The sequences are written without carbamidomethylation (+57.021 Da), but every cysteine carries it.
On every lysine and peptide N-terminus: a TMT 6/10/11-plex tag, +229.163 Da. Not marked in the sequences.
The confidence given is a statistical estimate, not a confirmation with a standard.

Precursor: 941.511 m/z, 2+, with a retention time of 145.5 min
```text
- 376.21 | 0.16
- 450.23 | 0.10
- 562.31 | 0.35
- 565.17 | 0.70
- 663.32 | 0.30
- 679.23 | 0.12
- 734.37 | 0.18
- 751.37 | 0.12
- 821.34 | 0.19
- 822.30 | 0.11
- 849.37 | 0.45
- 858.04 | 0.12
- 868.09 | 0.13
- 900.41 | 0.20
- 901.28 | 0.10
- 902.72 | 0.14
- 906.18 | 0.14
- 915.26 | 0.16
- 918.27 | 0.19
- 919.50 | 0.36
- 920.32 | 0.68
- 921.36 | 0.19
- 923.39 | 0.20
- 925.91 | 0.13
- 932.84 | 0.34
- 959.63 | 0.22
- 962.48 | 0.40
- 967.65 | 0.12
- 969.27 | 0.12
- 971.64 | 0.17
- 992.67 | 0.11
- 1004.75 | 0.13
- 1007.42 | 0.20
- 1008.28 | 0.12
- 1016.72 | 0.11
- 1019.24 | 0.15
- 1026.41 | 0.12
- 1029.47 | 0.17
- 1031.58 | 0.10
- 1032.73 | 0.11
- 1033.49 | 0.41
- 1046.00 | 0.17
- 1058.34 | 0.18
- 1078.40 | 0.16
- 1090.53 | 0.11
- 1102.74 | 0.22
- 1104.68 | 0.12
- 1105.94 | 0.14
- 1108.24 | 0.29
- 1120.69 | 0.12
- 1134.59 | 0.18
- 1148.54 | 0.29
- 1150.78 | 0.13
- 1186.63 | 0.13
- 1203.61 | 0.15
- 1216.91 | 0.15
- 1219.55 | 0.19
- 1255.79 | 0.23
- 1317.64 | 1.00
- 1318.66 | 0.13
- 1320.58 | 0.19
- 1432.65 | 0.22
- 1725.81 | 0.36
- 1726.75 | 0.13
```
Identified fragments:
- 1317.64: y9
- 565.17: b3
- 920.32: y5
- 849.37: b6
- 1033.49: y6
- 962.48: b7
- 562.31: y2
- 932.84: precursor-H2O^2+
- 663.32: y3
- 1148.54: b8
- 1432.65: y10
- 821.34: a6
- 1219.55: b9
- 1320.58: b10
- 921.36: y5 isotope
- 734.37: y4
- 376.21: y1
- 1203.61: y8
- 1318.66: y9 isotope
- 1186.63: y8-NH3
- 679.23: b4
- 450.23: b2
Ranking:
* GYDNGIIWATWK 0.99
Calculated monoisotopic mass: 1881.0191 Da
Matched intensity: 51%
Cleavage: one end was not made by the enzyme

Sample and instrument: The biological material was derived from Homo sapiens. The peptides come from proteins digested with trypsin. Recorded with CID fragmentation (instrument: Orbitrap Fusion). Expect fragment mass errors of up to 0.5 m/z.